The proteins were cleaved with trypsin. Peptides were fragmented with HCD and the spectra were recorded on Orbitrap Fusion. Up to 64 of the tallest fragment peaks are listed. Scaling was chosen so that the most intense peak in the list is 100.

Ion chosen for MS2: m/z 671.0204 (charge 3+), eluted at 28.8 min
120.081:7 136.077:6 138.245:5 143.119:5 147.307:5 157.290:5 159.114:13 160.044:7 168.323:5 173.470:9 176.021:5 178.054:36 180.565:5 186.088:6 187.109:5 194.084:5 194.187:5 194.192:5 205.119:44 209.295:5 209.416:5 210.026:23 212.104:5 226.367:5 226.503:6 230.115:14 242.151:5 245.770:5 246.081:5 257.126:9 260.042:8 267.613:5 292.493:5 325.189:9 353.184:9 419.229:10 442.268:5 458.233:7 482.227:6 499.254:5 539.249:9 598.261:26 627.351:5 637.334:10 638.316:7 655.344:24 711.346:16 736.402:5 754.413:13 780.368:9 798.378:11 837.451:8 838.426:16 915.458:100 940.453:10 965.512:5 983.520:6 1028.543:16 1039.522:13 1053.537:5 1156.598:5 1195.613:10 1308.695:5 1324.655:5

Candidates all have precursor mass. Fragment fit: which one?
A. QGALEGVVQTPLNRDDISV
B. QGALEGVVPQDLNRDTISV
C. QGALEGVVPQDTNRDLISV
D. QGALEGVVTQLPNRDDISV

QGALEGVVTQLPNRDDISV, option D.

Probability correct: 0.99
Peak labels: b(2) (186.088), y(2)-H2O (187.109), y(2) (205.119), int PN (212.104), int TQ (230.115), int QL (242.151), b(3) (257.126), int LPN (325.189), b(4)-NH3 (353.184), int VTQL (442.268), y(8)^2+ (458.233), b(5)-NH3 (482.227), b(5) (499.254), b(6)-NH3 (539.249), int PNRDD (598.261), a(7) (627.351), b(7)-H2O (637.334), b(7)-NH3 (638.316), b(7) (655.344), int PNRDDI (711.346), b(8)-H2O (736.402), b(8) (754.413), b(9)-H2O (837.451), y(8) (915.458), b(10)-H2O (965.512), b(10) (983.520), y(9) (1028.543), y(10) (1156.598)